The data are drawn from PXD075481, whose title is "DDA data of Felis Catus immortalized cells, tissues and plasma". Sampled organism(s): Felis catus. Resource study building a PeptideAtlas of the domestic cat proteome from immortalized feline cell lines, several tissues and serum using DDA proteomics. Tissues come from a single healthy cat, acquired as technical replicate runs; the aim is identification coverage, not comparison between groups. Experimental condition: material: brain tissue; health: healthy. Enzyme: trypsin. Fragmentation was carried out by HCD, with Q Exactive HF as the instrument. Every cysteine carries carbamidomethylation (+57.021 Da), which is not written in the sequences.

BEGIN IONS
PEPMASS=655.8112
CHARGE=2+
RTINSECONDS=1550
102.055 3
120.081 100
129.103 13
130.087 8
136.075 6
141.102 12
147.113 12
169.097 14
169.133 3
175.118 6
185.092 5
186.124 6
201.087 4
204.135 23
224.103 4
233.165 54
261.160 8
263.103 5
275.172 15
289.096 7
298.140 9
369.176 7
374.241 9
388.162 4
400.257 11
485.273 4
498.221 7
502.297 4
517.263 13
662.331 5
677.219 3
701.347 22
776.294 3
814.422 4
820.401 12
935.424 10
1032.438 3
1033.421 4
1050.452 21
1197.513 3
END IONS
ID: IFDDGTCQVAGK
Reliability: 0.99
Other possibilities: -
Elemental formula: C55H87N15O20S; Mass error: +8.1 ppm; Intensity explained: 71%; Cleavages seen: 10 of 11; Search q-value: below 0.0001; From protein: Choline transporter-like protein (SLC44A2, A0ABI8AKK4); Residues: 395-406; Measured neutral mass: 1309.608 Da; Residues the ladder does not order: G5-T6
Peaks accounted for:
ion	m/z
immonium F	120.081
a2	233.165
y2	204.135
y10	1050.452
y3	275.172
y1-H2O	129.103
y8	820.401
y1	147.113
y9	935.424
y4	374.241
y1-NH3	130.087
b2	261.160
internal CQ	289.096
y2-H2O	186.124
y6	662.331
internal FD	263.103
y5	502.297
y5-NH3	485.273
y10-NH3	1033.421
internal CQV	388.162
y11	1197.513
y10-H2O	1032.438